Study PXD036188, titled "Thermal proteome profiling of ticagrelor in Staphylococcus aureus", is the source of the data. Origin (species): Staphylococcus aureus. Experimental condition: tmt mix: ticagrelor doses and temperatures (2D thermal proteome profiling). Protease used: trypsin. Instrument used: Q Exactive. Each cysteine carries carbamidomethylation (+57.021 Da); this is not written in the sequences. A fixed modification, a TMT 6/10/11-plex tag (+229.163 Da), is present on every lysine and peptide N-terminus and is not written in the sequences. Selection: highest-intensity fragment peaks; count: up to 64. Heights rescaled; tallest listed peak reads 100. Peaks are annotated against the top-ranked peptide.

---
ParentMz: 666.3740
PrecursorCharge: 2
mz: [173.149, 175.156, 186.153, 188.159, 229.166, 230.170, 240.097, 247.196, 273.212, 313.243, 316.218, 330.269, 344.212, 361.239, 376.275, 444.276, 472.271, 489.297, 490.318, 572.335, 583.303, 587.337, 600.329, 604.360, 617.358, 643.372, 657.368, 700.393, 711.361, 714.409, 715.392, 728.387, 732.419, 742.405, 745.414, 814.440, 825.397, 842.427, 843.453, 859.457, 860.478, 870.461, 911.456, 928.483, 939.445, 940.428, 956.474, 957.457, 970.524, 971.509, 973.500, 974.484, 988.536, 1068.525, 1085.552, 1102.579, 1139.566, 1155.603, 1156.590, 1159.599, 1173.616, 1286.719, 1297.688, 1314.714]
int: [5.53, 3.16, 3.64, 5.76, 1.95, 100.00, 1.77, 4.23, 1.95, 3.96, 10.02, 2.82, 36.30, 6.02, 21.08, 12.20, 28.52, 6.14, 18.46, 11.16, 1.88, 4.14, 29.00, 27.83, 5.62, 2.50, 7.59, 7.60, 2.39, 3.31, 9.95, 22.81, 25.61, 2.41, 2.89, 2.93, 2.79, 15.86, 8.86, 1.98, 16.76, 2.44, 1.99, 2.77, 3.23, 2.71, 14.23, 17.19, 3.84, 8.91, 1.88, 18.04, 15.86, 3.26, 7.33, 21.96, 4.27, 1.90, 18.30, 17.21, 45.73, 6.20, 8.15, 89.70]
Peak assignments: cleaved tag 230.170 | a1 316.218 | b1 344.212 | y1 376.275 | a2 444.276 | b2 472.271 | y2 490.318 | a3 572.335 | b3-NH3 583.303 | y3-NH3 587.337 | b3 600.329 | y3 604.360 | precursor-H2O^2 657.368 | a4 700.393 | b4-NH3 711.361 | y4-H2O 714.409 | y4-NH3 715.392 | b4 728.387 | y4 732.419 | a5 814.440 | b5-NH3 825.397 | b5 842.427 | y5-NH3 843.453 | y5 860.478 | a6 928.483 | b6-NH3 939.445 | b6 956.474 | y6-NH3 971.509 | y6 988.536
Candidate: NQQQNNK, confident
Modifications: only the fixed ones | Elemental formula: C49[13C]8H96N16[15N]2O18 | Matched intensity: 59% | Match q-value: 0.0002 | Source protein: Translation initiation factor IF-2 (infB, P65133) | Residues: 85-91 | Protein's organism: Staphylococcus aureus | Residues whose order the peaks leave open: none